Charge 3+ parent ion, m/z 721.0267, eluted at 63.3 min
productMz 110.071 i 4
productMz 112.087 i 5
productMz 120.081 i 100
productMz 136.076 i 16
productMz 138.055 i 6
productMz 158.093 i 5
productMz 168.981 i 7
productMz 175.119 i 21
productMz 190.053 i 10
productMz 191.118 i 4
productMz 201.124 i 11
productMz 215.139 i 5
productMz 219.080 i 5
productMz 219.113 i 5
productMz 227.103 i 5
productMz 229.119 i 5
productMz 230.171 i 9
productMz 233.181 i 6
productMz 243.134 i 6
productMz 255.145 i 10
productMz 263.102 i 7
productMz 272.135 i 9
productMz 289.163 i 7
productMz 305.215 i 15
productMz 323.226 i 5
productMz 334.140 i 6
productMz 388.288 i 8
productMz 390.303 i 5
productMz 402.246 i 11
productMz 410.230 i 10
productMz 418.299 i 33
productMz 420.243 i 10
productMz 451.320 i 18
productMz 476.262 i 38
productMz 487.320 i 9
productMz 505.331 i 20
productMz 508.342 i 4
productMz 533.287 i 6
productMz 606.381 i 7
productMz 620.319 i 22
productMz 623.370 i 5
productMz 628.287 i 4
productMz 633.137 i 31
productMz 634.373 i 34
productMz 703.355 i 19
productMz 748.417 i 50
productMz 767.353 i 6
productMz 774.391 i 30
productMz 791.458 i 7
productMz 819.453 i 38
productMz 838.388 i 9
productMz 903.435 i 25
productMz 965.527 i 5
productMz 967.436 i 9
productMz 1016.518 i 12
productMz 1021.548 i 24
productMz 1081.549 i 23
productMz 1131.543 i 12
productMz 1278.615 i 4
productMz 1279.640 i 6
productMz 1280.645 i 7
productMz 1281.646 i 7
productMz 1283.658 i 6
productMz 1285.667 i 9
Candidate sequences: {"(+304.21)-LSENAFDLEAM(+15.99)SMLNR": "almost certain"}
Modifications: a TMTpro tag on the N-terminus and oxidation on M11
Monoisotopic mass: 2160.0516 Da
Mass error: +3.1 ppm
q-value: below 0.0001
Protein: Protein SON (SON, P18583)
Measured neutral mass: 2160.058 Da
Order taken from the database: F6-D7
Fragment ions: 112.087 (imm. R-NH3), 120.081 (imm. F), 158.093 (y1-NH3), 175.119 (y1), 191.118 (internal AF-CO), 201.124 (internal DL-CO), 215.139 (internal LE-CO), 219.080 (internal AM(+15.99)), 219.113 (internal AF), 229.119 (internal DL), 243.134 (internal LE), 263.102 (internal FD), 272.135 (y2-NH3), 289.163 (y2), 305.215 (intact tag), 334.140 (internal AFD), 390.303 (a1), 402.246 (y3), 418.299 (b1), 487.320 (b2-H2O), 505.331 (b2), 533.287 (y4), 606.381 (a3), 620.319 (y5), 634.373 (b3), 703.355 (y6-CH4SO), 748.417 (b4), 767.353 (y6), 774.391 (y7-CH4SO), 791.458 (a5), 819.453 (b5), 838.388 (y7), 903.435 (y8-CH4SO), 967.436 (y8), 1016.518 (y9-CH4SO), 1081.549 (b7), 1131.543 (y10-CH4SO), 1278.615 (y11-CH4SO)

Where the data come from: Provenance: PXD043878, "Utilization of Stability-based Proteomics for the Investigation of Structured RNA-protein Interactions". The sample material stems from Homo sapiens. Sample details: strain: LNCaP; material: nuclear lysate. The proteins had been digested by trypsin. Note that the data were acquired on Orbitrap Exploris 480 with HCD fragmentation.